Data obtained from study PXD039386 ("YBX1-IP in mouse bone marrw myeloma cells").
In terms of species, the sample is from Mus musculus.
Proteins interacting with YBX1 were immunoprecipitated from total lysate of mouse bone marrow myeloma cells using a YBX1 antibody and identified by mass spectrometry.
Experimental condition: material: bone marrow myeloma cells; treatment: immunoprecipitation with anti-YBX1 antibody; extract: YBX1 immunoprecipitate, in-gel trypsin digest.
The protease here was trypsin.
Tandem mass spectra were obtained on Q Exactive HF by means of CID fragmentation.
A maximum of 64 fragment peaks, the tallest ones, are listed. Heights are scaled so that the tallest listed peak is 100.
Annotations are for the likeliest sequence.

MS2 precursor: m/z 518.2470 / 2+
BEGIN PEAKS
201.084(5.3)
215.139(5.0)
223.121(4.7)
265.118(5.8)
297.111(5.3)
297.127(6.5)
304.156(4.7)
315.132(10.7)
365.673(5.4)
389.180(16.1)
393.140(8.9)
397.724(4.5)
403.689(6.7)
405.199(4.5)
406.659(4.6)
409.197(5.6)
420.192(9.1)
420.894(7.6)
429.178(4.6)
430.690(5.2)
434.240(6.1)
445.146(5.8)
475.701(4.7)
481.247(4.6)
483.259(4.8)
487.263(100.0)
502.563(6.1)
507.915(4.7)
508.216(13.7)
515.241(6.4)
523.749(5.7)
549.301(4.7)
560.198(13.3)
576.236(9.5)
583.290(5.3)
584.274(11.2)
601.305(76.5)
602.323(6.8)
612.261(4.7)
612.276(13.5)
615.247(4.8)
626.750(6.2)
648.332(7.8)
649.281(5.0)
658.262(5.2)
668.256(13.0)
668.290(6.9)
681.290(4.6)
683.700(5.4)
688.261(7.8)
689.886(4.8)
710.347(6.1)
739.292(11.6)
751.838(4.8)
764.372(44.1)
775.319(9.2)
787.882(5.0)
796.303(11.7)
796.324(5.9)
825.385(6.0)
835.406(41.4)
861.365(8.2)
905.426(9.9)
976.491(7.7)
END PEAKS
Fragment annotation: 201.084 is b2, 409.197 is y7-H2O^2, 487.263 is y4, 583.290 is y5-H2O, 584.274 is y5-NH3, 601.305 is y5, 764.372 is y6, 835.406 is y7, 861.365 is b8
Likeliest peptide: EAAYNPQSR
Probability correct: 99%
Also possible: none
Elemental formula: C43H66N14O16
Theoretical neutral mass: 1034.4781 Da
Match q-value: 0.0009
Species: Mus musculus
Neutral mass: 1034.479 Da
Order taken from the database: E1-A2, P6-S8